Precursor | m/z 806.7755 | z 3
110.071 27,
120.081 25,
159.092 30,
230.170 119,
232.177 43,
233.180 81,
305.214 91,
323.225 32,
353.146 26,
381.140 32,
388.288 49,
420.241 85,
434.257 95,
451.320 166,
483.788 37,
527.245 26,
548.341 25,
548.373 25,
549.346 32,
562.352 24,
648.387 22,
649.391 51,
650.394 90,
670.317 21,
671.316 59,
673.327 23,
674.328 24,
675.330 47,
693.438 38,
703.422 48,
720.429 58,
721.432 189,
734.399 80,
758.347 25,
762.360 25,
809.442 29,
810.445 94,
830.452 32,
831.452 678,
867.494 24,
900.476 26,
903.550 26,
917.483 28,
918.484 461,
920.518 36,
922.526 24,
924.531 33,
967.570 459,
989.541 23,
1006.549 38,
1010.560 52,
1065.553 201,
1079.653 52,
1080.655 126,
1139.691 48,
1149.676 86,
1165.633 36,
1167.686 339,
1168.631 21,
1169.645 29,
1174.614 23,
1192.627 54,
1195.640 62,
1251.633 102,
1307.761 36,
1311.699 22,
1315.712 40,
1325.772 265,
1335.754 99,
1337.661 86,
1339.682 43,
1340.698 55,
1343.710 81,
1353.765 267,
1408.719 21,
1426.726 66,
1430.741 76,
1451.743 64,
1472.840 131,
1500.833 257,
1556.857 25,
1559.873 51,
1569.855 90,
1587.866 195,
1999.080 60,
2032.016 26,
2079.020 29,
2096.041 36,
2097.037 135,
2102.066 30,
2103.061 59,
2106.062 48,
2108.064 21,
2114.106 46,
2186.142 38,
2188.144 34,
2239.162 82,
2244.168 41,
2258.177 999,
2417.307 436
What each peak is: y1 +K(tmtpro) (451.320), y4 +N(-nh3)GE (734.399), y5 +P (831.452), y6 +S (918.484), y7 +F (1065.553), y8 +W (1251.633), y10 +IS (1451.743), y12 +K(tmtpro)D (1999.080), b1 +(tmtpro)-D (420.241), b3 +K(tmtpro)D (967.570), b4 +I (1080.655), b5 +S (1167.686), b6 +W (1353.765), b7 +F (1500.833), b8 +S (1587.866), y2-H2O (562.352), y6-H2O (900.476), b5-H2O (1149.676), b6-H2O (1335.754), b8-H2O (1569.855), a5 (1139.691), a6 (1325.772), a7 (1472.840), a8 (1559.873), int. PN(-nh3)GE (381.140), F immonium (120.081), W immonium (159.092), tag ion (305.214)
Rank 1: (tmtpro)-DK(tmtpro)DISWFSPN(-nh3)GEK(tmtpro) (prob. 0.70)

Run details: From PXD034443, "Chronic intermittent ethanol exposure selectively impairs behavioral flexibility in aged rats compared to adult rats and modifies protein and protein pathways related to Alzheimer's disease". Taxon: Rattus norvegicus. Experimental condition: material: hippocampus; time: aged (70 weeks old at start); tmt mix: ethanol gavage and water gavage rats; fraction: 8. Peptides were produced with trypsin as the protease. Mass spectrometer used: Q Exactive HF.